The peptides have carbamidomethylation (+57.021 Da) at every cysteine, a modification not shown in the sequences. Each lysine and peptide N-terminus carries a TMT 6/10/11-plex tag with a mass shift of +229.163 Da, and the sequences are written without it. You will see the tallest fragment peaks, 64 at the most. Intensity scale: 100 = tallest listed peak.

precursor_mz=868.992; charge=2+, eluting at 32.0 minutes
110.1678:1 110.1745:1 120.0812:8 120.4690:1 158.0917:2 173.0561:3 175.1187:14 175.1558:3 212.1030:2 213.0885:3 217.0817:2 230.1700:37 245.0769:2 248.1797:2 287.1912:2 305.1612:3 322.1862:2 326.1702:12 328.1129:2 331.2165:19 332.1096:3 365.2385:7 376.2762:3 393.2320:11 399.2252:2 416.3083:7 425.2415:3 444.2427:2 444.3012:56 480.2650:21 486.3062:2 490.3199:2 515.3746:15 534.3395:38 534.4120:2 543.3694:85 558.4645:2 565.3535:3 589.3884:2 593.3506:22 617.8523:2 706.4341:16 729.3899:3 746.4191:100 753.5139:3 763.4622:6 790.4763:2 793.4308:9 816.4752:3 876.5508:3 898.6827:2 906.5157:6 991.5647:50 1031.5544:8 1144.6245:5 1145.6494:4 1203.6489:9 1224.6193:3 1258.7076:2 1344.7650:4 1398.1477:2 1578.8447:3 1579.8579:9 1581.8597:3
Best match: YSLIGLDPDLVFR 0.99
Calculated mass: 1735.9712 Da; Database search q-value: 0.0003; Protein: Anthranilate synthase component 1 (trpE, A0A5P6NCW3); Protein's organism: Qipengyuania flava; Measured neutral mass: 1735.969 Da
What each peak is: immonium F = 120.0812; y1-NH3 = 158.0917; y1 = 175.1187; int DP = 213.0885; intact tag = 230.1700; y2-NH3 = 305.1612; y2 = 322.1862; int LDP = 326.1702; int DPD = 328.1129; a1 = 365.2385; b1 = 393.2320; int IGLD = 399.2252; int PDLV = 425.2415; b2 = 480.2650; y4 = 534.3395; a3 = 565.3535; b3 = 593.3506; b4 = 706.4341; y6-NH3 = 729.3899; y6 = 746.4191; b5 = 763.4622; b6 = 876.5508; b7 = 991.5647; y9 = 1031.5544; y10 = 1144.6245; b9 = 1203.6489; y12 = 1344.7650

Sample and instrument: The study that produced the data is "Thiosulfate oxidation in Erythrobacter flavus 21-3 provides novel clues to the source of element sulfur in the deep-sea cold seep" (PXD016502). Sample species: Qipengyuania flava. Conditions of this sample: strain: 21-3; genome: CP032228; material: cells; genotype: wild type; medium: 2216E marine broth in artificial seawater. The peptides come from proteins digested with trypsin. Setup: Q Exactive Plus, HCD.